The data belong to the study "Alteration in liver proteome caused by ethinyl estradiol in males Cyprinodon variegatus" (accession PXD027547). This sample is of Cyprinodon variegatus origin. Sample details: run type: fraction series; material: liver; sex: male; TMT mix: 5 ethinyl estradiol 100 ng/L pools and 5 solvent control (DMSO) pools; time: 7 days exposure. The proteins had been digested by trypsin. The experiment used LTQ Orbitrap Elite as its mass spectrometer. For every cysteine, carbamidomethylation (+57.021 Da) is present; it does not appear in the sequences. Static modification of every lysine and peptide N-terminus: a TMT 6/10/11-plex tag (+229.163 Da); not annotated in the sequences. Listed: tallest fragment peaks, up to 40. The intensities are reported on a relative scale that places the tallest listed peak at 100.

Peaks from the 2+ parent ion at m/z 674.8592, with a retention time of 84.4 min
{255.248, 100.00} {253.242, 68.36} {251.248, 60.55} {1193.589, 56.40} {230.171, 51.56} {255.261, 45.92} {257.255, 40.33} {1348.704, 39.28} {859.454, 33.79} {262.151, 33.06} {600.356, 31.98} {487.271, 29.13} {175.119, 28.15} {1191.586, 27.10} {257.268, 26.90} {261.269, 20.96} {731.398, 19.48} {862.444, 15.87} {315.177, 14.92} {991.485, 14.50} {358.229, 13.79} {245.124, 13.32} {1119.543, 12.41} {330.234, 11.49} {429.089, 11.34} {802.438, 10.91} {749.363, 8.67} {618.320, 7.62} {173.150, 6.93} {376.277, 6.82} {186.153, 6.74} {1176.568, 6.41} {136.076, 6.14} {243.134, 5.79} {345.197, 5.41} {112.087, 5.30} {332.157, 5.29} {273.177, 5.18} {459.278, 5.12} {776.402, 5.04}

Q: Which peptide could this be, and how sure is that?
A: {"QEIMAGVESR": 0.99}

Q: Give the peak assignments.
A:
ion	m/z
R-17 immonium	112.09
y1	175.12
intact tag	230.17
y2-17	245.12
y2	262.15
a1	330.23
b1	358.23
a2	459.28
b2	487.27
b3	600.36
y6	618.32
b4	731.40
y7	749.36
b5	802.44
b6	859.45
y8	862.44
y9	991.49
prec	1348.70

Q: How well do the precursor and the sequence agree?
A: Calc. m/z 674.8582, error +1.4 ppm.

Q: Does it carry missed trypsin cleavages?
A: Zero.

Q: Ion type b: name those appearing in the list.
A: b1, b2, b3, b4, b5 and b6.

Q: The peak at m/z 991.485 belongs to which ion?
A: The identity of the m/z 991.485 peak is y9: the last 9 residues (EIMAGVESR), charge 1+.